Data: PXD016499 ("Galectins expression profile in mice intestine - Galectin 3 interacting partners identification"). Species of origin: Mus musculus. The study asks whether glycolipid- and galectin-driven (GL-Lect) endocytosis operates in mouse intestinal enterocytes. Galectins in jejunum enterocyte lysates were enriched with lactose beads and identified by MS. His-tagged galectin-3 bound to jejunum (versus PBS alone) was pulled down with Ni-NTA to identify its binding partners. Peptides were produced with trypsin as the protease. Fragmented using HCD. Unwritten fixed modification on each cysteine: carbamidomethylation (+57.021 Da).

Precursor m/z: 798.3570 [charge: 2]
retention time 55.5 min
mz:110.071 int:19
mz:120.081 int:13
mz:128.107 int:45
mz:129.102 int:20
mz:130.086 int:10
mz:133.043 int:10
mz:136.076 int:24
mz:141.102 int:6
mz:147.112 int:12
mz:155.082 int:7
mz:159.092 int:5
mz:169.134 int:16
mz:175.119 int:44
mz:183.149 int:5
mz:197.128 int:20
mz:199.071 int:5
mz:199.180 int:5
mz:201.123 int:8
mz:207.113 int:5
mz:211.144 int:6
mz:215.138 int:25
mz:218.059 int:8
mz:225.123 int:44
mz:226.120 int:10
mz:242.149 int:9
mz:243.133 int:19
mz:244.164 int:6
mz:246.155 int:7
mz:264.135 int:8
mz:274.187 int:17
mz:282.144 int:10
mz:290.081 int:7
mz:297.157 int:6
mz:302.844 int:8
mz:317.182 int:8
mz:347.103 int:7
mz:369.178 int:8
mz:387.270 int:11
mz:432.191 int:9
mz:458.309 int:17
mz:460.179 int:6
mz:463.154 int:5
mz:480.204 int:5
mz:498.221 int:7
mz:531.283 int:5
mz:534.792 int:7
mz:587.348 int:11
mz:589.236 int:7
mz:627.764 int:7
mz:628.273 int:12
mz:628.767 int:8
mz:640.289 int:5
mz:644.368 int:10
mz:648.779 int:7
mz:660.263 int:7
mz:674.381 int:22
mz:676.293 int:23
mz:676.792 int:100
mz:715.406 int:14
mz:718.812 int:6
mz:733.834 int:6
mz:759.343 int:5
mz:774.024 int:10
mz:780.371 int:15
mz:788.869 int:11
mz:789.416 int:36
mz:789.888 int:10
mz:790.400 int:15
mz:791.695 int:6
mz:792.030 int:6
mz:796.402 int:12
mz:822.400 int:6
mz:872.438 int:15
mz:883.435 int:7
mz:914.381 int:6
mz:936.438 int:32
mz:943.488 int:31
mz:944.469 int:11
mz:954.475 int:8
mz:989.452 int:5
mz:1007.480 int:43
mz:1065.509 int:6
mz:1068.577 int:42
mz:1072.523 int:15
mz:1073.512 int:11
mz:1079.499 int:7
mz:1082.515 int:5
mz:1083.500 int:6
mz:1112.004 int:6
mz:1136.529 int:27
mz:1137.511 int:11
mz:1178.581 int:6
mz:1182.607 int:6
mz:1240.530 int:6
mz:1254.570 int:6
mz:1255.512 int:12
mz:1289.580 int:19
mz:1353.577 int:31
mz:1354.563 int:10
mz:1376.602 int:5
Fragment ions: {"128.11": "a1", "133.04": "imm C(cam)", "175.12": "y1", "215.14": "a2", "225.12": "b2-H2O", "243.13": "b2", "274.19": "y2", "282.14": "b3-H2O", "347.10": "GCE internal", "387.27": "y3", "432.19": "a4", "458.31": "y4", "460.18": "b4", "587.35": "y5", "589.24": "b5", "648.78": "y11(2+)", "660.26": "b6", "674.38": "y6", "789.42": "y7", "936.44": "y8", "943.49": "y9-CH4SO", "1007.48": "y9", "1072.52": "y10-CH4SO", "1136.53": "y10", "1289.58": "y12-CH4SO", "1353.58": "y12", "1376.60": "y13-CH4SO"}
Proposed peptide: (ac)-LSGCEAM(ox)DSEALVR (fairly high)
Mods: acetylation on the N-terminus and oxidation on M7 | Chemical formula: C63H106N18O26S2 | Monoisotopic mass: 1594.6967 Da | Backbone bonds with an ion: 12 of 13 | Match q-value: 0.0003 | Residues whose order the peaks leave open: L1-S2